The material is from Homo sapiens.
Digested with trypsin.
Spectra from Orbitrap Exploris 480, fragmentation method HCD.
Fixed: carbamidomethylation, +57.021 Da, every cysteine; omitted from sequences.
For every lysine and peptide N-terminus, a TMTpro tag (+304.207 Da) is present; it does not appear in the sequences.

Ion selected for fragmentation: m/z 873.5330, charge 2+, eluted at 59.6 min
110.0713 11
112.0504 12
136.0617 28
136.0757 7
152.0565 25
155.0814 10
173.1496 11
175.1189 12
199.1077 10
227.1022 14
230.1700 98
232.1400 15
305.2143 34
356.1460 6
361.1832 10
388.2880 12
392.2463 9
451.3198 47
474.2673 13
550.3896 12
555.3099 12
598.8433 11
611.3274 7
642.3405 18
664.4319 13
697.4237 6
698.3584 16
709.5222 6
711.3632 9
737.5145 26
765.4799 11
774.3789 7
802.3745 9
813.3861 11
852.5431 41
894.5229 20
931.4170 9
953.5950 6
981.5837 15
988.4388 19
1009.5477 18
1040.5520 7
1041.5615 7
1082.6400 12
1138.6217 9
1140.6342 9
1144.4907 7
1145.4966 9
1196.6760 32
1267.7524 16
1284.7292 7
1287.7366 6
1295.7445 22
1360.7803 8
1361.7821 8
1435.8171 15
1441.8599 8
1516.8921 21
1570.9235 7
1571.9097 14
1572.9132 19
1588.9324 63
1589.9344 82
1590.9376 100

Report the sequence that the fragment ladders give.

With a charge of 2+, the precursor at m/z 873.5330 amounts to 1745.051 Da as a neutral molecule.

We read the y series from the C-terminus, starting from water plus a proton (19.018):
y1 451.3198: +432.3020 = K(+304.21)
y2 550.3896: +99.0698 = V
y3 664.4319: +114.0423 = N
y4 765.4799: +101.0480 = T
y5 894.5229: +129.0430 = E
y6 1009.5477: +115.0248 = D
End of the y ladder to MH+: 736.51 = K(+304.21) with the terminal +304.21

Here is the b series, read from the N-terminus and starting from a proton (1.007):
b1 737.5145: +736.5072 = K(+304.21) with the terminal +304.21
b2 852.5431: +115.0286 = D
b3 981.5837: +129.0406 = E
b4 1082.6400: +101.0563 = T
b5 1196.6760: +114.0360 = N
b6 1295.7445: +99.0685 = V
Subtract the last b ion from the whole peptide (MH+, less water): 432.30 = K(+304.21)

Matched peptide: KDETNVK. Calculated mass: 1745.050 Da.

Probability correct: 99%
Assigned peaks: whole tag (305.2143), y1 (451.3198), y2 (550.3896), b5^2+ (598.8433), y3 (664.4319), a1 (709.5222), b1 (737.5145), y4 (765.4799), b2 (852.5431), y5 (894.5229), a3 (953.5950), b3 (981.5837), y6 (1009.5477), b4 (1082.6400), b5 (1196.6760), a6 (1267.7524), b6 (1295.7445)